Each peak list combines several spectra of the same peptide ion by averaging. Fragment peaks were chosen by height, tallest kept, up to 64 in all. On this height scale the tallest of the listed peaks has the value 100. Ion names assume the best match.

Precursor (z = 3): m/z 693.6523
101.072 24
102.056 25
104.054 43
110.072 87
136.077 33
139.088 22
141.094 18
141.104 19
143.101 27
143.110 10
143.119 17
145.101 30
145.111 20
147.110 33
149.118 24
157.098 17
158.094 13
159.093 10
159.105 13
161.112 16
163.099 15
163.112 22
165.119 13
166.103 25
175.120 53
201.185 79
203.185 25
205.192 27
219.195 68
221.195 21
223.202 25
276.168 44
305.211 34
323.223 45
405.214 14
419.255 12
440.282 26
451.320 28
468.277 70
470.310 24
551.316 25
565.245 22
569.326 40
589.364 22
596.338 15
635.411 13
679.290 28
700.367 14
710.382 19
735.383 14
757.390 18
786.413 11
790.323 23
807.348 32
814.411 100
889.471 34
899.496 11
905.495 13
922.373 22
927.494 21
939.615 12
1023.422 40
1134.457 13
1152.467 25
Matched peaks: 175.120 = y1; 276.168 = y2; 405.214 = y3; 565.245 = y4; 679.290 = y5; 807.348 = y6; 922.373 = y7; 1023.422 = y8; 1152.467 = y9; 468.277 = b1; 569.326 = b2; 700.367 = b3; 757.390 = b4; 814.411 = b5; 927.494 = b6; 158.094 = y1-NH3; 790.323 = y6-NH3; 1134.457 = y9-H2O; 551.316 = b2-H2O; 440.282 = a1; 786.413 = a5; 899.496 = a6; 101.072 = Imm-Q; 102.056 = Imm-E; 104.054 = Imm-M; 136.077 = Imm-Y; 305.211 = cleaved tag
Sequence: [iTRAQ8plex]-YTMGGIETDQNC[Carbamidomethyl]ETR (99%)
Modified residues: an iTRAQ 8-plex tag on the N-terminus and carbamidomethylation on C12
Chemical formula: C77[13C]7H135N24[15N]O32S2
Protein match: Fumarate reductase flavoprotein subunit (frdA, P00363)
Protein's organism: Escherichia coli
Order taken from the database: none

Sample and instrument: The sample was prepared from Escherichia coli. The fragmentation method was HCD.